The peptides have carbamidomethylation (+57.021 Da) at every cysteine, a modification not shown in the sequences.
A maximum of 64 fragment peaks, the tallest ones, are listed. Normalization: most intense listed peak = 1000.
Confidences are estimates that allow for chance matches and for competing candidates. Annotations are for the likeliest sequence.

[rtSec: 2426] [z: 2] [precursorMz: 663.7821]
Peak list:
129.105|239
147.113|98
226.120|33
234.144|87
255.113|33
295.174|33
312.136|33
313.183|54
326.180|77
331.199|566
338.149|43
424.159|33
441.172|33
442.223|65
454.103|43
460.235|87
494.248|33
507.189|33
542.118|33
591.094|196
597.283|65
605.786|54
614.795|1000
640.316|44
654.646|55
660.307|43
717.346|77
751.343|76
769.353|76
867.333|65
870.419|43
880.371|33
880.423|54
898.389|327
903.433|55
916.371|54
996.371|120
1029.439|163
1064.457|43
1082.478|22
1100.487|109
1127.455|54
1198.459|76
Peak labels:
147.113  y1 +K
234.144  y2 +S
331.199  y3 +P
460.235  y4 +E
660.307  y6 +AE
717.346  y7 +G
1198.459  y12
424.159  b4
867.333  b9
996.371  b10 +E
313.183  y3-H2O
442.223  y4-H2O
1029.439  y11-H3PO4
1100.487  y12-H3PO4
326.180  b4-H3PO4
640.316  b8-H3PO4
769.353  b9-H3PO4
898.389  b10-H3PO4
1082.478  b12-H3PO4
614.795  prec-H3PO4^2
Sequences that fit:
  KAGS[Phospho]GEGAEEPSK (firm)
Modifications: phosphorylation on S4
Theoretical neutral mass: 1325.5500 Da
Error: -0.3 ppm
Matched intensity: 70%
Bonds covered: 8 of 12
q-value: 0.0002
Measured neutral mass: 1325.550 Da

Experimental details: Sample species: Arabidopsis thaliana. The digestion used trypsin. Spectrometer: TripleTOF 5600.